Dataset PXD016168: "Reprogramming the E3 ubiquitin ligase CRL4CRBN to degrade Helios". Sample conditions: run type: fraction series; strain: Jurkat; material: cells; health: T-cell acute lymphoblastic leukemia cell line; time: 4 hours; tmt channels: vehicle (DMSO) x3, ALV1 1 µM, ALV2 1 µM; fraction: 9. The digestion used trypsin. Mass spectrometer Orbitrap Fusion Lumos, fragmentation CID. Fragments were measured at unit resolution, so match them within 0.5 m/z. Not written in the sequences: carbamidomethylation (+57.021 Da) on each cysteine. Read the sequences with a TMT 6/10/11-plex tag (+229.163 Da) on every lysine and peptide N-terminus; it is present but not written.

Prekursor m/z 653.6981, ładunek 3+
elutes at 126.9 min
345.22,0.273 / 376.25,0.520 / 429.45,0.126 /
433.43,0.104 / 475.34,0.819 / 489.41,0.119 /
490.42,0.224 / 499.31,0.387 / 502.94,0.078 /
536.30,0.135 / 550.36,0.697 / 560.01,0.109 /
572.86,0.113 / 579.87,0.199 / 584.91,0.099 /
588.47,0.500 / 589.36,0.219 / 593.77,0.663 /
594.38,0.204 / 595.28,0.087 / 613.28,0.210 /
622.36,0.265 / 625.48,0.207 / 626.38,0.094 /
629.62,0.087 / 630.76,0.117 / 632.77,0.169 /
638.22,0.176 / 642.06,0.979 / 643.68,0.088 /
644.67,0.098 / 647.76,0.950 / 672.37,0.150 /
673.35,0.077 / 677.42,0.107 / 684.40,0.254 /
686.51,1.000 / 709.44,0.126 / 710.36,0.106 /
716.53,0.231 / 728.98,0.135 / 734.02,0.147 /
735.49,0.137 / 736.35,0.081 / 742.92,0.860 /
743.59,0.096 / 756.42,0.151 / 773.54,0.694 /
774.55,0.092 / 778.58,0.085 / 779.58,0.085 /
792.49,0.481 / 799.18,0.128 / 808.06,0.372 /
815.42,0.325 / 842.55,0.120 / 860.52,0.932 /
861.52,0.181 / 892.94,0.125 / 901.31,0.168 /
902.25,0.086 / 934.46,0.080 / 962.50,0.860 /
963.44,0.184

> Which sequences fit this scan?
DPIEMFHSGQLVK
How sure: 99%

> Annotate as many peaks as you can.
345.22	b1
376.25	y1
475.34	y2
499.31	y7^2+
550.36	b7^2+
572.86	y8^2+
584.91	b8-18^2+
588.47	y3
589.36	y3 isotope
593.77	b8^2+
622.36	b9^2+
647.76	precursor-18^3+
684.40	b4
686.51	b10^2+
716.53	y4
742.92	b11^2+
773.54	y5
774.55	y5 isotope
792.49	b12^2+
808.06	y12^2+
815.42	b5
860.52	y6
861.52	y6 isotope
962.50	b6
963.44	b6 isotope

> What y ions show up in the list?
y1, y2, y3, y4, y5, y6, y7, y8 and y12.